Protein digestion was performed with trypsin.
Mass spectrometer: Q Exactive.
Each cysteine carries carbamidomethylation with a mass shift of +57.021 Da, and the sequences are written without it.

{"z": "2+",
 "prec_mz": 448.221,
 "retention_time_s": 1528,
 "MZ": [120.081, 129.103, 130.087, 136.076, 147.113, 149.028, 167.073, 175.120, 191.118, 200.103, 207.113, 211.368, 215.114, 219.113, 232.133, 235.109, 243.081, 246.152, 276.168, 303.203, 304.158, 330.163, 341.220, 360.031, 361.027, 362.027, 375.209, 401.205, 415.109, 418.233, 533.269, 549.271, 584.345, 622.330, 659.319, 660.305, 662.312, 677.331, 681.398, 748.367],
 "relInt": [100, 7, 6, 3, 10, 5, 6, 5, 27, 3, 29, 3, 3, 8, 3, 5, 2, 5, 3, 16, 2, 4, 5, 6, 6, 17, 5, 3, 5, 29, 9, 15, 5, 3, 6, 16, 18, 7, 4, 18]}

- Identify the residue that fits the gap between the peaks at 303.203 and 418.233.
  Subtraction gives 115.030, which matches the residue mass of asparagine (N) with deamidation (115.027).

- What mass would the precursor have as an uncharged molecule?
  894.427 Da [(m/z − 1.00728) × 2].

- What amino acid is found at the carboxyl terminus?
  K = lysine.

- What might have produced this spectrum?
  FAQMN[+0.9840]GVK (confidence 0.99)

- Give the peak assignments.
  - 147.11: y1
- 303.20: y3
- 418.23: y4
- 549.27: y5
- 677.33: y6
- 748.37: y7
- 219.11: b2
- 129.10: y1-H2O
- 130.09: y1-NH3
- 401.21: y4-NH3
- 660.31: y6-NH3
- 191.12: a2
- 200.10: int(AQ)
- 120.08: F immonium

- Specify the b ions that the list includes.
  b2.